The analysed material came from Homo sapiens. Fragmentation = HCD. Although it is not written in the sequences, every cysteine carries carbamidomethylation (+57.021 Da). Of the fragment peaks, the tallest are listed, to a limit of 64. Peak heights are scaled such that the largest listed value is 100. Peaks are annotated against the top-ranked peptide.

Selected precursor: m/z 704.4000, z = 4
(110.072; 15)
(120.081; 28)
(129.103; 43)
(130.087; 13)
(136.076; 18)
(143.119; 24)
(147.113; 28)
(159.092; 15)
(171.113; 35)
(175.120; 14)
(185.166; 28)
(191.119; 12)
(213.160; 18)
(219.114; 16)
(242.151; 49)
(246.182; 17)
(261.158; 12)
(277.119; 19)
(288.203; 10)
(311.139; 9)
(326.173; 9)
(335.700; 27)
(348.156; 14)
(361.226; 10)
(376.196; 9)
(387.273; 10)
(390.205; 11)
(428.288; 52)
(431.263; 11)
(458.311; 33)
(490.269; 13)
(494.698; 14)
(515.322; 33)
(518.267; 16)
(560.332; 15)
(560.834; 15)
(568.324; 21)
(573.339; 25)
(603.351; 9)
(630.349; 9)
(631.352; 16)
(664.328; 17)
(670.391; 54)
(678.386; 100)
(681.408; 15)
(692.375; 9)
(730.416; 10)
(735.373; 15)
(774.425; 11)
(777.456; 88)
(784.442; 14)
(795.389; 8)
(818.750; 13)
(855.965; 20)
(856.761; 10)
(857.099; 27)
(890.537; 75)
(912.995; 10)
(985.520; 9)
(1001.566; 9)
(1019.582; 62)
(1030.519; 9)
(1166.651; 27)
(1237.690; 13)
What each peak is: 147.11: y1 +K, 428.29: y4 +PAI, 515.32: y5 +S, 678.39: y6 +Y, 777.46: y7 +V, 890.54: y8 +L, 1019.58: y9 +E, 1166.65: y10 +F, 1237.69: y11 +A, 730.42: y20^3+, 129.10: y1-H2O, 130.09: y1-NH3, 1001.57: y9-H2O, 361.23: b6-H2O^2+, 143.12: int VA-CO, 171.11: int VA, 185.17: int LV-CO, 191.12: int AF-CO, 213.16: int LV, 219.11: int AF, 242.15: int GLA, 277.12: int FE, 348.16: int AFE, 390.21: int FEL, 120.08: F immonium, 136.08: Y immonium
First choice: FKRPPINVAIDRGLAFELVYSPAIK
Match confidence: fairly high, 90%
Precursor error: -8.8 ppm
Intensity explained: 59%
Protein: Ribonuclease P protein subunit p30 (RPP30, P78346)
Stretches of unproven order: F1-P5, I6-L14, P22-I24